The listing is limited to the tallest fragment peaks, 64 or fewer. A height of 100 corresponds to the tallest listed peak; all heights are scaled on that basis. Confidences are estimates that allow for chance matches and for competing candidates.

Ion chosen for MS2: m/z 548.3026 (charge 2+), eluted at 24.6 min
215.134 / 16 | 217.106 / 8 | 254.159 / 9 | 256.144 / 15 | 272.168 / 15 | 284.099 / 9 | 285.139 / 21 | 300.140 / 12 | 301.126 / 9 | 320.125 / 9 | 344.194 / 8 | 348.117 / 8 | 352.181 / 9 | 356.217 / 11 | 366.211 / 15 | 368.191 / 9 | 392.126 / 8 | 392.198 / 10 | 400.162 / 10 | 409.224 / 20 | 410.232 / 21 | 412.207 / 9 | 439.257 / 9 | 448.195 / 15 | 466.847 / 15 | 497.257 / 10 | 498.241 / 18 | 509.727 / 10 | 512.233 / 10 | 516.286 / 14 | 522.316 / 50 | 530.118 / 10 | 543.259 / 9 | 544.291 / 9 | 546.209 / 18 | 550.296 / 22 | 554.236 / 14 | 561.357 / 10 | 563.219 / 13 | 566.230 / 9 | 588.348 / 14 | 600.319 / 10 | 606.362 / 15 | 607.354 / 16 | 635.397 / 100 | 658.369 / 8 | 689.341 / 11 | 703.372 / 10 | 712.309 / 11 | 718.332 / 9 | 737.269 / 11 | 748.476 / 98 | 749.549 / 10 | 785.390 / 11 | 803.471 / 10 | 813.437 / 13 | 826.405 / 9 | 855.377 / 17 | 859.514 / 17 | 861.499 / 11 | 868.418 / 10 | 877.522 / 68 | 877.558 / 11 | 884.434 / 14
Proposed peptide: AM[Oxidation]ELILHPR - confident, 99%
Modifications: oxidation on M2
Matched intensity: 41%
Backbone bonds with an ion: 6 of 8
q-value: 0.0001
Marked peaks:
635.397,y5
748.476,y6
877.522,y7
522.316,y4
409.224,y3
859.514,y7-H2O
272.168,y2
356.217,int. ELI
392.198,y3-NH3
320.125,a3
439.257,y7++
254.159,y2-H2O
348.117,b3

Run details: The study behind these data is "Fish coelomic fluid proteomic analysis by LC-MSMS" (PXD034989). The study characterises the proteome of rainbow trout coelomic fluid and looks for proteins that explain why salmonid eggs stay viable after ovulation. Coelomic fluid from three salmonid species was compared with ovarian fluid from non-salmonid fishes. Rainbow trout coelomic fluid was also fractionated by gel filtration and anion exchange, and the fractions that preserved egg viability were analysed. The proteins had been digested by trypsin. Source instrument: timsTOF Pro.